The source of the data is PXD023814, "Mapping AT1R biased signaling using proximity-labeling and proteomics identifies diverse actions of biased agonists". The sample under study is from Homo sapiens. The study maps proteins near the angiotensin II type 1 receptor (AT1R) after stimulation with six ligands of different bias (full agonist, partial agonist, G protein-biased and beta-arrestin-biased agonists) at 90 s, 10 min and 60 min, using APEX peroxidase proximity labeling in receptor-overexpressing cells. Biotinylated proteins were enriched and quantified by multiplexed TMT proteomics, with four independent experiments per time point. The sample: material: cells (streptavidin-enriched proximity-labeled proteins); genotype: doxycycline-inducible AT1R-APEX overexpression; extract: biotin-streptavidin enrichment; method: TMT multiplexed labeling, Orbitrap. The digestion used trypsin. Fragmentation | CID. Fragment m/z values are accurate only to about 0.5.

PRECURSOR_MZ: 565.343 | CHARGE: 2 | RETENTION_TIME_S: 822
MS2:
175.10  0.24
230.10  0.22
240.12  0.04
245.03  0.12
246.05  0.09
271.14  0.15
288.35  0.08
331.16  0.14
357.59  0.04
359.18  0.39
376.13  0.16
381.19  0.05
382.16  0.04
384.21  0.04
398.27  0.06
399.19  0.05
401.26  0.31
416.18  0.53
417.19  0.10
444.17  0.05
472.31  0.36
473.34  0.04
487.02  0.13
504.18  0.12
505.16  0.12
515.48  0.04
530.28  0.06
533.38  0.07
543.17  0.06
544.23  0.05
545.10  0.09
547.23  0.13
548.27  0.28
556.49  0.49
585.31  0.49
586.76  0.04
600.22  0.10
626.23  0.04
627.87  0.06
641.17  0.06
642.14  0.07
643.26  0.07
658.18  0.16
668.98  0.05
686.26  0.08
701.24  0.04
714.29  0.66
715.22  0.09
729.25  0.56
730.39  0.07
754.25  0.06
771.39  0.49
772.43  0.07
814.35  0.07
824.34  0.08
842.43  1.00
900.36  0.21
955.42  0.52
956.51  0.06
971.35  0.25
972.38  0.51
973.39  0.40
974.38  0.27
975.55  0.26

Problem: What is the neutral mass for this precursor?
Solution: A neutral mass of 1128.671 Da follows from (m/z − 1.00728) × 2.

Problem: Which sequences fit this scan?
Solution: (+229.16)-ELIEQLR
How sure: fairly high

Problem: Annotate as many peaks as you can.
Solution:
- 175.10: y1+
- 416.18: y3+
- 545.10: y4+
- 658.18: y5+
- 771.39: y6+
- 359.18: b1+
- 472.31: b2+
- 585.31: b3+
- 714.29: b4+
- 842.43: b5+
- 955.42: b6+
- 271.14: y2-NH3+
- 398.27: y3-H2O+
- 824.34: b5-H2O+
- 331.16: a1+
- 444.17: a2+
- 556.49: precursor-H2O++
- 417.19: y3+ M+1
- 473.34: b2+ M+1
- 715.22: b4+ M+1
- 772.43: y6+ M+1
- 956.51: b6+ M+1

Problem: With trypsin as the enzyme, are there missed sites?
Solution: The peptide contains none.

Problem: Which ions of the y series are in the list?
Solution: y1, y3, y4, y5 and y6.

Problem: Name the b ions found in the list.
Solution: b1, b2, b3, b4, b5 and b6.

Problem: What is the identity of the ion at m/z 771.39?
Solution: Ion: y6+. m/z: 771.39. Corresponds to the last 6 residues (LIEQLR), charge 1+.